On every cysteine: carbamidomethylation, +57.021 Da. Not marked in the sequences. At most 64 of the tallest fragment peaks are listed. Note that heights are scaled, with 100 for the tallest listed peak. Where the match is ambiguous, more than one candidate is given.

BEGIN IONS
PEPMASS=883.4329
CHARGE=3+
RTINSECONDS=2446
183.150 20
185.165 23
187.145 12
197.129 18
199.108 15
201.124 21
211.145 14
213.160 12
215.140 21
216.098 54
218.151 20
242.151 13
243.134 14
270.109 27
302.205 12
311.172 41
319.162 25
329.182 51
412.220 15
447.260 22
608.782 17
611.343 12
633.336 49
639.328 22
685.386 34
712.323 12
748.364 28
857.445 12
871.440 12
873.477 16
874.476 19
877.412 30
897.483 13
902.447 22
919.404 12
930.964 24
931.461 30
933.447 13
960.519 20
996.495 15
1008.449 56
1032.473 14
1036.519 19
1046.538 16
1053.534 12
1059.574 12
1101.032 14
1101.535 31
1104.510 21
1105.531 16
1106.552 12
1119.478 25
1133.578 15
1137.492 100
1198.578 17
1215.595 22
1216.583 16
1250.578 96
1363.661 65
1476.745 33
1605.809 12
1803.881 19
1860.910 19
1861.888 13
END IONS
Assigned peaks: {"319.162": "y3 +GDK", "447.260": "y4 +K", "633.336": "y5 +W", "748.364": "y6 +D", "877.412": "y7 +E", "1008.449": "y8 +M", "1137.492": "y9 +E", "1250.578": "y10 +I", "1363.661": "y11 +L", "1476.745": "y12 +L", "1803.881": "y15 +PTE", "902.447": "y15^2+", "1860.910": "y16 +G", "930.964": "y16^2+", "201.124": "b2 +IS", "329.182": "b3 +Q", "1119.478": "y9-H2O", "1215.595": "y21-H2O^2+", "311.172": "b3-H2O", "187.145": "int LT-CO", "197.129": "int LT-H2O", "199.108": "int PT", "215.140": "int LT", "216.098": "int SQ", "242.151": "int QL", "243.134": "int EL", "931.461": "y16^2+ isotope"}
Best candidate: ISQLTNMGPTELLIEMEDWKGDK, probability 0.90
Modified residues: none; Theoretical neutral mass: 2647.2873 Da; Mass error: -4.0 ppm; Matched intensity: 60%; Bond coverage: 14 of 22; Neutral mass: 2647.277 Da

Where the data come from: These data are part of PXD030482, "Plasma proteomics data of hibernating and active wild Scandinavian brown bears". The analysed material came from Ursus arctos arctos. EDTA plasma denatured with deoxycholate, reduced, alkylated, 50K MWCO filtration, permeate trypsin digested, StageTip desalted; nanoLC (C18, 60 min gradient) Q Exactive HF, data-dependent top-20 HCD, positive mode. Sample details: material: blood plasma (EDTA); extract: 50K MWCO filter permeate. Digestion of the proteins employed trypsin. Setup: Q Exactive HF, HCD.